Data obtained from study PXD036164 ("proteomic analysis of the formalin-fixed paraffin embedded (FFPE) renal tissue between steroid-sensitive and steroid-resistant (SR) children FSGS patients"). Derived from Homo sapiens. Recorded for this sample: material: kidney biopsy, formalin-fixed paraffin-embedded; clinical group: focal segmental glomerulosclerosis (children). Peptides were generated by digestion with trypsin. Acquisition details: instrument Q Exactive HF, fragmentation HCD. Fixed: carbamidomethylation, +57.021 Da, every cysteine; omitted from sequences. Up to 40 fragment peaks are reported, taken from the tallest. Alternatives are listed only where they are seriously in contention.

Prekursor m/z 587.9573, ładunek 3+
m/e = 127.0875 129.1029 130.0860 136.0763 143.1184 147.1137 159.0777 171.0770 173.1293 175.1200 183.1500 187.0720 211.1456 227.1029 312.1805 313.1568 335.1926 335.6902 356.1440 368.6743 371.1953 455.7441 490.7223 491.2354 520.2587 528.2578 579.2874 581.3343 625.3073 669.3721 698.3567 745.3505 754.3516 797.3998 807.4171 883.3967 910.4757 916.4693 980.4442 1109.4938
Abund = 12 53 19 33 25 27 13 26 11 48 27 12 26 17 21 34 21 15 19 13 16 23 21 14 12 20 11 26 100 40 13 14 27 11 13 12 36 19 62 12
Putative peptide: GGSPIIQEPEEPSEHR
Estimated confidence: 99%
Formula: C74H116N22O28
Calculated monoisotopic mass: 1760.8329 Da
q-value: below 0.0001
From protein: Ankyrin-2 (ANK2, Q01484)
Species: Homo sapiens
Order taken from the database: G1-Q7, S13-E14
Identified fragments: 175.12 (y1) | 312.18 (y2) | 313.16 (y5^2+) | 368.67 (y6-H2O^2+) | 371.20 (int(IQE)) | 490.72 (y8^2+) | 528.26 (y4) | 581.33 (int(PIIQE)) | 625.31 (y5) | 754.35 (y6) | 883.40 (y7) | 980.44 (y8) | 1109.49 (y9)